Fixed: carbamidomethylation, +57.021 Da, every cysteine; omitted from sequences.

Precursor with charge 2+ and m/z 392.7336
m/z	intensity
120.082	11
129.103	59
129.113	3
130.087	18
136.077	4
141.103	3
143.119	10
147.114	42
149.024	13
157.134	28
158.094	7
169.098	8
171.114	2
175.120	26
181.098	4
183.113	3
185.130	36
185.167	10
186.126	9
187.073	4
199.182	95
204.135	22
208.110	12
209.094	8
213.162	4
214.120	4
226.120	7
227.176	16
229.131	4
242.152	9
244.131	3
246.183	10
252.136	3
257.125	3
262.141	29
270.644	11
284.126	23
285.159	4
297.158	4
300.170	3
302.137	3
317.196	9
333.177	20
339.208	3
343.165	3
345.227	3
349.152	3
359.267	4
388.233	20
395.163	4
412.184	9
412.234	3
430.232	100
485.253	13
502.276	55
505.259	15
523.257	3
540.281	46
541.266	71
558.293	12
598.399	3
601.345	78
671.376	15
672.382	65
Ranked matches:
- LLQPADK	0.99
PTMs: none | Calculated mass: 783.4491 Da | Precursor error: +4.6 ppm | Intensity explained: 53% | Bonds covered: 6 of 6
Ions assigned: 129.103 y1-H2O, 130.087 y1-NH3, 141.103 int(PA-CO), 147.114 y1, 169.098 int(PA), 187.073 int(AD), 199.182 a2, 226.120 int(QP), 227.176 b2, 242.152 int(LQ), 244.131 y2-H2O, 262.141 y2, 270.644 y5-H2O^2, 284.126 int(PAD), 297.158 int(QPA), 333.177 y3, 412.184 int(QPAD), 430.232 y4, 540.281 y5-H2O, 541.266 y5-NH3, 558.293 y5, 671.376 y6

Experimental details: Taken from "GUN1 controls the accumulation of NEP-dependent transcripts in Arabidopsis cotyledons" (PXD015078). The biological material was derived from Arabidopsis thaliana. The sample: strain: Col-0; genotype: wild type; material: seedlings (cotyledons); treatment: lincomycin; time: 6 days after sowing; extract: soluble protein fraction. Protease for the digest: trypsin. Note that the instrument was Q Exactive.